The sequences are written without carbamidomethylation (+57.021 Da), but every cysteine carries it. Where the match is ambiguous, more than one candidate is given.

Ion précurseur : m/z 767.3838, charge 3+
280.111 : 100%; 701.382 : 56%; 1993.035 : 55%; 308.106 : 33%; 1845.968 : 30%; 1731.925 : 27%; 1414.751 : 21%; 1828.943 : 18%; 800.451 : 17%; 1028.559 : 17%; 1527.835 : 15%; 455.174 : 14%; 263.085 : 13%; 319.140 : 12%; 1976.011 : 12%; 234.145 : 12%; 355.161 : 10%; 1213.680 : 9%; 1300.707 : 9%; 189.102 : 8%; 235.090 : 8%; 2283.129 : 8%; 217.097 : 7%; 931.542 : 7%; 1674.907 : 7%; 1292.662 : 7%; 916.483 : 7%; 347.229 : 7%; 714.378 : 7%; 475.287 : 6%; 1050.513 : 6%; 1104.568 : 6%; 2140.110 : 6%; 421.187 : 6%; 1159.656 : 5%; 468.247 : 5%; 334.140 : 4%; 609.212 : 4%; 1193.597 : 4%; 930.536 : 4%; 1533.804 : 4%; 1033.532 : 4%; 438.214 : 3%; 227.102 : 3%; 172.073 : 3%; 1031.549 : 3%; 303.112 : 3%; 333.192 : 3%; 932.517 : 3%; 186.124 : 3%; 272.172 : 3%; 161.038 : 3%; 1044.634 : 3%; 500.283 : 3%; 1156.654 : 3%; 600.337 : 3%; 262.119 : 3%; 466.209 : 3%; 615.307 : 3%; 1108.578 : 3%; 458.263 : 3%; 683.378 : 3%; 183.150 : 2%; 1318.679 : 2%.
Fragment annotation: 234.145 -> y2 +SK, 347.229 -> y3 +L, 475.287 -> y4 +Q, 701.382 -> y6 +PE, 800.451 -> y7 +V, 1028.559 -> y9 +LD, 1156.654 -> y10 +K, 1213.680 -> y11 +G, 1300.707 -> y12 +S, 1414.751 -> y13 +N, 1527.835 -> y14 +I, 1674.907 -> y15 +F, 1731.925 -> y16 +G, 1845.968 -> y17 +N, 1993.035 -> y18 +F, 2140.110 -> y19 +F, 308.106 -> b2 +CF, 455.174 -> b3 +F, 458.263 -> y4-NH3, 683.378 -> y6-H2O, 1828.943 -> y17-NH3, 1976.011 -> y18-NH3, 609.212 -> b5-NH3, 280.111 -> a2, 172.073 -> internal-NG, 186.124 -> internal-GK, 227.102 -> internal-PE, 262.119 -> internal-FN, 319.140 -> internal-FNG, 355.161 -> internal-PEQ, 466.209 -> internal-FFNG, 468.247 -> internal-PEQL
Peptide: CFFNGFINSGKLDVPEQLSK - 99%
Molecular formula: C104H158N26O31S; Precursor mass error: -0.5 ppm; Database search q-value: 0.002; Protein match: Glutathione transferase (NEMVEDRAFT_v1g192646, A7SR87); Protein positions: 165-184; Taxon: Nematostella vectensis; Measured neutral mass: 2299.130 Da; Specificity: one end was not made by the enzyme

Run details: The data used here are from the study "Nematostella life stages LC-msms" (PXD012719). The sample under study is from Nematostella vectensis. The sample was digested using trypsin. Source instrument: Q Exactive. These are deconvoluted peaks, so an ion of higher charge, the precursor included, can appear at its 1+ m/z.